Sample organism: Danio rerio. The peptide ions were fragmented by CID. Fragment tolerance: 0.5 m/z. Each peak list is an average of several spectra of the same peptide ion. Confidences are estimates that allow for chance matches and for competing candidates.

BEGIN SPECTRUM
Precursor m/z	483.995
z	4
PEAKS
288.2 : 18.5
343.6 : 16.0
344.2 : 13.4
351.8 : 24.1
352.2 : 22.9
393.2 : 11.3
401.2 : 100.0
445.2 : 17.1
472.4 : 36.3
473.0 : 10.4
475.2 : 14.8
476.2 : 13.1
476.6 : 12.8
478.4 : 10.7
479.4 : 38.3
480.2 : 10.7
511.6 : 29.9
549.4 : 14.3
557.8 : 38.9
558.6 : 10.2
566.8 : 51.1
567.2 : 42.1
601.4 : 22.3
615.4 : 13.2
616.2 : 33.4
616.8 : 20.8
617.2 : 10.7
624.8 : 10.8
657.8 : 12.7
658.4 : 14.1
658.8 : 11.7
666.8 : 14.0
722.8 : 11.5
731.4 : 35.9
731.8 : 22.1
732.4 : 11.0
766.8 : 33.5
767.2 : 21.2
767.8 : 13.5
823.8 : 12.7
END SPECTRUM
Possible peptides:
  RPSANC[Carbamidomethyl]DPYAVTEALIR | 90%
Chemical formula: C82H133N25O27S; Order not shown by the fragments: R1-C6, D7-V11, I16-R17
Annotation:
y2 +IR: 288.2
y3 +L: 401.2
y4 +A: 472.4
y5 +E: 601.4
y6 2+ +T: 351.8
y11 2+: 624.8
b11 2+: 616.2
b12 2+ +T: 666.8
b13 2+ +E: 731.4
b14 2+ +A: 766.8
b10-H2O 2+ or y10-H2O 2+: 557.8
y10 2+ or b10 2+: 566.8